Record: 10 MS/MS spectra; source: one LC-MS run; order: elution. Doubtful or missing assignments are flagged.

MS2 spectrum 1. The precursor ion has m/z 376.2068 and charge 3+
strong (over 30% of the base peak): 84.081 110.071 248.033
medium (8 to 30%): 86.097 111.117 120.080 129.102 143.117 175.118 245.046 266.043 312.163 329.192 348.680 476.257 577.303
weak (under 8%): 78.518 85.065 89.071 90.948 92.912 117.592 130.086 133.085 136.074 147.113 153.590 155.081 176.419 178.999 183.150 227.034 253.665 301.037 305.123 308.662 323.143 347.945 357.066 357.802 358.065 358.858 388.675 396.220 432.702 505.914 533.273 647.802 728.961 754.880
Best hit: KVANHTFPGR, 90%
Monoisotopic mass: 1125.6043 Da; Explained intensity: 46%; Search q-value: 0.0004; Organism: Nitrospira moscoviensis; Neutral mass: 1125.599 Da
Peak annotations:
imm(K-NH3)	84.081
imm(H)	110.071
imm(F)	120.080
y1	175.118
y3-NH3	312.163
y3	329.192
y6-H2O^2	348.680
b4-NH3	396.220
y4	476.257
b5-NH3	533.273
y5	577.303

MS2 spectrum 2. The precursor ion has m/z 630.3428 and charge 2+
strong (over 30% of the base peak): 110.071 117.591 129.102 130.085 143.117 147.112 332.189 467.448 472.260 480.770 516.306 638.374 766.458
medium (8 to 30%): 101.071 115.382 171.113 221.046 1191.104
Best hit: GLEHGHILAGQK, 99%
Monoisotopic mass: 1258.6782 Da; Explained intensity: 77%; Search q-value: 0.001; Organism: Nitrospira moscoviensis; Neutral mass: 1258.671 Da
Peak annotations:
imm(Q)	101.071
imm(H)	110.071
y1-H2O	129.102
y1-NH3	130.085
a2	143.117
y1	147.112
b2	171.113
y3	332.189
y9-NH3^2	472.260
y9^2	480.770
y5	516.306
y7	766.458

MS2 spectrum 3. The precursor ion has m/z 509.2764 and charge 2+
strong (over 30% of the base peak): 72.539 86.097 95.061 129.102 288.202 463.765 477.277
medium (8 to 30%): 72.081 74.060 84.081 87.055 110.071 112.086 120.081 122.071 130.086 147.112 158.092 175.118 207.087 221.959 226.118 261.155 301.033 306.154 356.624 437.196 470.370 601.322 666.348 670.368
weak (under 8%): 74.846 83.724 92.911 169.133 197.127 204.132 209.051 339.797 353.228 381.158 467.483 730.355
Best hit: M(ox)LRPSELR, 90%
Monoisotopic mass: 1016.5437 Da; Explained intensity: 37%; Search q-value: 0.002; Organism: Nitrospira moscoviensis; Neutral mass: 1016.538 Da
Peak annotations:
imm(L/I)	86.097
imm(R-NH3)	112.086
y1-NH3	158.092
y1	175.118
b2-CH4SO	197.127
y2	288.202
b3-CH4SO	353.228
precursor-CH4SO^2	477.277
b5	601.322
b6	730.355

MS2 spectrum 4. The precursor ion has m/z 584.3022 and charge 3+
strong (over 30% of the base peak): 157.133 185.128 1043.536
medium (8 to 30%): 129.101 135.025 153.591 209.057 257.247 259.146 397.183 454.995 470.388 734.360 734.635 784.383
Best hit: AIVDATHYASNPAHRK, 60% / something else, 40%
Neutral mass: 1749.885 Da
Peak annotations:
y1-H2O	129.101
a2	157.133
b2	185.128
y13^2	734.360
y9	1043.536

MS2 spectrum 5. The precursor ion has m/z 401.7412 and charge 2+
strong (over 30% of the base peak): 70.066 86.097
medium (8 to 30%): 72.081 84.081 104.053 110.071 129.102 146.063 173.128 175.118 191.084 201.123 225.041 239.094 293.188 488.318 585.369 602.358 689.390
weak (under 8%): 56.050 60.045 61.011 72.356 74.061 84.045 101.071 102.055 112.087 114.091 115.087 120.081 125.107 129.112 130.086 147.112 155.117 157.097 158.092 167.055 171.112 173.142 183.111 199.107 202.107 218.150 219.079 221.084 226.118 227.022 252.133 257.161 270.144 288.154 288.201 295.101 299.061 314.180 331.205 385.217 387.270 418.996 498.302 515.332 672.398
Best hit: LSSLAGVR, 99%
Monoisotopic mass: 801.4709 Da; Explained intensity: 51%; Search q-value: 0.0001; Organism: Nitrospira moscoviensis; Neutral mass: 801.468 Da
Peak annotations:
imm(S)	60.045
imm(V)	72.081
imm(L/I)	86.097
imm(R-NH3)	112.087
GV-CO internal	129.102
imm(R)	129.112
GV internal	157.097
y1-NH3	158.092
a2	173.128
y1	175.118
b2-H2O	183.111
b2	201.123
y2-NH3	257.161
b3-H2O	270.144
b3	288.154
y3-NH3	314.180
y3	331.205
y4-NH3	385.217
y5-NH3	498.302
y5	515.332
y6	602.358
y7	689.390

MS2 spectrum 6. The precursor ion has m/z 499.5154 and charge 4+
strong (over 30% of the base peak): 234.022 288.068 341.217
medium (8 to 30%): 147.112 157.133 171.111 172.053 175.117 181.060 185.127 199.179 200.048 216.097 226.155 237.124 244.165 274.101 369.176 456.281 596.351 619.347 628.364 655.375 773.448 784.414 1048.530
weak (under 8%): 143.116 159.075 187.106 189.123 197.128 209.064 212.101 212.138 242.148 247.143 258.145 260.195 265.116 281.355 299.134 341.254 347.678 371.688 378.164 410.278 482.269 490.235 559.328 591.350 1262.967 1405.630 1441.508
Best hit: KIVDYLSQTYEGKEPPK, 99%
Monoisotopic mass: 1994.0361 Da; Explained intensity: 27%; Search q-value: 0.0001; Organism: Nitrospira moscoviensis; Neutral mass: 1994.032 Da
Peak annotations:
y1	147.112
y3^2	171.111
y2-H2O	226.155
y2	244.165
y3	341.217
b3	341.254
VDY internal	378.164
b4	456.281
a5	591.350
b5	619.347
y6	655.375
y7	784.414
y9	1048.530

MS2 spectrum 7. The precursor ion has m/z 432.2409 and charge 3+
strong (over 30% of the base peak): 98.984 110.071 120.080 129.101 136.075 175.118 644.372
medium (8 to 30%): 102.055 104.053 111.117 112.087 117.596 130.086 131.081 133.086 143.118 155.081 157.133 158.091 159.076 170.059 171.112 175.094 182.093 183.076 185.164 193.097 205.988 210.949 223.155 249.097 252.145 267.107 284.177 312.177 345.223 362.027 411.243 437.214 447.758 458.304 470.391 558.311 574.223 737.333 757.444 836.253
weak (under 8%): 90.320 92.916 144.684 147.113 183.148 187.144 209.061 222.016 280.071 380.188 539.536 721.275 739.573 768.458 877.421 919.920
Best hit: TGLEHIGEIGLR, 99%
Monoisotopic mass: 1293.7041 Da; Explained intensity: 28%; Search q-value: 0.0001; Organism: Nitrospira moscoviensis; Neutral mass: 1293.701 Da
Peak annotations:
imm(E)	102.055
imm(H)	110.071
imm(R-NH3)	112.087
a2	131.081
y1-NH3	158.091
b2	159.076
y1	175.118
y3	345.223
LEH internal	380.188
GLEH internal	437.214
y8^2	447.758
y4	458.304
y6	644.372
y7	757.444

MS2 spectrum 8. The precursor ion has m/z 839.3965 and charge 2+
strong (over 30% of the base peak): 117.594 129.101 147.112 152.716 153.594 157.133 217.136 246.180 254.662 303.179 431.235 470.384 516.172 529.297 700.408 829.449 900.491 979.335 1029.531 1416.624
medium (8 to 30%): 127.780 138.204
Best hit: MIEQM(ox)EAEGIVGAAGR, 85% / M(ox)IEQMEAEGIVGAAGR, 5%
Same sequence; the site is what is uncertain.
Monoisotopic mass: 1676.7862 Da; Explained intensity: 45%; Organism: Nitrospira moscoviensis; Neutral mass: 1676.778 Da
Peak annotations for the first candidate:
a2	217.136
y3	303.179
y5	431.235
y8	700.408
y9	829.449
y10	900.491
y11	1029.531
y14-NH3	1416.624

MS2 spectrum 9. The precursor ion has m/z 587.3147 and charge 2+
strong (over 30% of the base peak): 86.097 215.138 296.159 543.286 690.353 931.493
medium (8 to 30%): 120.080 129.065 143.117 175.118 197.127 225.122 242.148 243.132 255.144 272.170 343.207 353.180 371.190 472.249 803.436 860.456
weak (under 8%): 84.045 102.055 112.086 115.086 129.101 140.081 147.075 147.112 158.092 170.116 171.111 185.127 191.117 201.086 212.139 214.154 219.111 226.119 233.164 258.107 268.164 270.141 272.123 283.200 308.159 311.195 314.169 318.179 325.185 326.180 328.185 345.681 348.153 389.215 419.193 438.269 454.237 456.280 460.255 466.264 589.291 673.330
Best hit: EIAGIFAEAPR, 99%
Monoisotopic mass: 1172.6190 Da; Explained intensity: 87%; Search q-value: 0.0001; Organism: Nitrospira moscoviensis; Neutral mass: 1172.615 Da
Peak annotations:
imm(E-H2O)	84.045
imm(L/I)	86.097
a1	102.055
imm(R-NH3)	112.086
imm(F)	120.080
AG internal	129.065
GI-CO internal	143.117
y1-NH3	158.092
GI internal	171.111
y1	175.118
IA internal	185.127
FA-CO internal	191.117
AE internal	201.086
a2	215.138
FA internal	219.111
b2-H2O	225.122
IAG internal	242.148
b2	243.132
y2-NH3	255.144
AEA internal	272.123
y2	272.170
b3-H2O	296.159
b3	314.169
GIF internal	318.179
y3-NH3	326.180
y3	343.207
y6^2	345.681
FAE internal	348.153
b4-H2O	353.180
b4	371.190
AGIF internal	389.215
FAEA internal	419.193
y4-H2O	454.237
b5-H2O	466.264
y4	472.249
y5	543.286
y6-NH3	673.330
y6	690.353
y7	803.436
y8	860.456
y9	931.493

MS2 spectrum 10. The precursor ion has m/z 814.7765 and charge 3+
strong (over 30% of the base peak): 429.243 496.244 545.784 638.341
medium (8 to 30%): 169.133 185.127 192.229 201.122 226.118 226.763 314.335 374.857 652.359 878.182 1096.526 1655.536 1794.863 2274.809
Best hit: LAEKDRYDVVLVDIVEGVPQGK, 60% / something else, 40%
Neutral mass: 2441.308 Da
Peak annotations:
b2	185.127
PQ internal	226.118
y4	429.243
b8^2	496.244
b9^2	545.784

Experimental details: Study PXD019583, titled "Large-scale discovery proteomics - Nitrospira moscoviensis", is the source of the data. The sample derives from Nitrospira moscoviensis. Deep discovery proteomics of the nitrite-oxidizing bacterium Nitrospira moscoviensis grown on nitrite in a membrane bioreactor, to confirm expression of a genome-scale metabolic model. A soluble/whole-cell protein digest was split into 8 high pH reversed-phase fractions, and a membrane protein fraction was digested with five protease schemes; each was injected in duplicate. Conditions of this sample: run type: fraction series; strain: M-1; genome: NZ_CP011801.1; material: cells; medium: NOB mineral salts medium with nitrite; setting: membrane bioreactor, steady state; extract: soluble protein fraction, high pH reversed-phase fractionated; fraction: high pH fraction 4. Proteolysis: trypsin. Instrument of acquisition: Q Exactive.